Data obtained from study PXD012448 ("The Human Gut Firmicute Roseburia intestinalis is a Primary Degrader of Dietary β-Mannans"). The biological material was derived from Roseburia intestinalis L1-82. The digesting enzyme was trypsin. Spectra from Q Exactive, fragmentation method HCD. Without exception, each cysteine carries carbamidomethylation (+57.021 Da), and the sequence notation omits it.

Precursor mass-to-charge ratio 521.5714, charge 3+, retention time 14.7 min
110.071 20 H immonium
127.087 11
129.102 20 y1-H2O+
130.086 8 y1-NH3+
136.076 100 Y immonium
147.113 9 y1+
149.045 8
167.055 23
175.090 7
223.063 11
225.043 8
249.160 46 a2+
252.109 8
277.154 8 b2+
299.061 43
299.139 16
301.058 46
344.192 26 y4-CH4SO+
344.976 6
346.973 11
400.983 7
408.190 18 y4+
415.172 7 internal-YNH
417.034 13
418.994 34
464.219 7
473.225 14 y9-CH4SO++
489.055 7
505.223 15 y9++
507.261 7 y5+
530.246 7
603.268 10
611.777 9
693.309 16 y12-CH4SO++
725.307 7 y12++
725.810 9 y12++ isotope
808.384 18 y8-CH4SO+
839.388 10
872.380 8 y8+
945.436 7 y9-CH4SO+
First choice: IYYNHSDYVGGM(ox)K
Probability correct: 99%
Modifications: oxidation on M12
Elemental formula: C70H99N17O22S
Calculated mass: 1561.6871 Da
Mass error: +3.3 ppm
Cleavages seen: 7 of 12
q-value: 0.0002
From protein: Large ribosomal subunit protein uL13 (rplM, C7G8L1)
Protein's organism: Roseburia intestinalis
Order not fixed by the main ion series: Y3-N4, S6-Y8, G10-M12